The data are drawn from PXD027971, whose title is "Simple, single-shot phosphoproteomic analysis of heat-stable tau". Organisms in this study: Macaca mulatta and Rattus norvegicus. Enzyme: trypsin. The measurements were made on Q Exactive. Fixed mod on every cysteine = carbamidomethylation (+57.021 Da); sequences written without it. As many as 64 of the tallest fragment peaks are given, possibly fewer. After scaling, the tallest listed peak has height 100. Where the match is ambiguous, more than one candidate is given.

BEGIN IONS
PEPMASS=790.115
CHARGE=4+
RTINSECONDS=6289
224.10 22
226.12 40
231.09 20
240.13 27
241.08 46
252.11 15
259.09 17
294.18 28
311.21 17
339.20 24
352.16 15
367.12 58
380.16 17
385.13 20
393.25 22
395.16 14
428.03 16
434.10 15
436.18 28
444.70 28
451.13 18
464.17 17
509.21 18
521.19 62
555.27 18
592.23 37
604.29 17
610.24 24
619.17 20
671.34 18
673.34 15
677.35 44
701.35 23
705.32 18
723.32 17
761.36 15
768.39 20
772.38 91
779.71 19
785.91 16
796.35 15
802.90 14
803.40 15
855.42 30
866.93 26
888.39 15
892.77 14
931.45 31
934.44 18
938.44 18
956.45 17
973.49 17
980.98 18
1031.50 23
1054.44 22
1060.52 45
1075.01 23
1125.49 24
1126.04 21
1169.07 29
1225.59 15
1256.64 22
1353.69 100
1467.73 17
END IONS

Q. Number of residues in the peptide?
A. The peptide is 30 residues long.

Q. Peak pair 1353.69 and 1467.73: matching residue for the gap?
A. Taking the difference yields 114.04, in agreement with asparagine (N), residue mass 114.04.

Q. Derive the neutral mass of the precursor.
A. 3156.431 Da, from (m/z − 1.00728) × 4.

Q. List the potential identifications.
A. EEGS[Phospho]PGALSTSTVEGAHNPPVSSSKYDVFK 0.95

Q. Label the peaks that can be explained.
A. 226.12 [internal PGA] | 231.09 [a2] | 241.08 [b2-H2O] | 252.11 [internal HN] | 259.09 [b2] | 294.18 [y2] | 339.20 [internal PGAL] | 380.16 [internal GAHN] | 385.13 [b4-H3PO4] | 393.25 [y3] | 395.16 [internal EGAH] | 555.27 [internal PPVSSS] | 610.24 [b7-H3PO4] | 619.17 [b6-H2O] | 671.34 [y5] | 677.35 [y12^2] | 723.32 [b8-H3PO4] | 779.71 [y22^3] | 802.90 [y14^2] | 803.40 [y14^2 M+1] | 866.93 [y16^2] | 931.45 [y17^2] | 956.45 [y8-NH3] | 973.49 [y8] | 980.98 [y18^2] | 1031.50 [y19^2] | 1060.52 [y9] | 1075.01 [y20^2] | 1169.07 [y22^2] | 1225.59 [y23^2] | 1256.64 [y11] | 1353.69 [y12] | 1467.73 [y13]

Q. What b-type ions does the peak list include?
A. b2.

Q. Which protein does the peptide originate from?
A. Synergin gamma (Synrg, Q9JKC9, Rattus norvegicus), residues 812 to 841.

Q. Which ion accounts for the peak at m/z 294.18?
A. m/z 294.18 = y2; the last 2 residues (FK), charge 1+.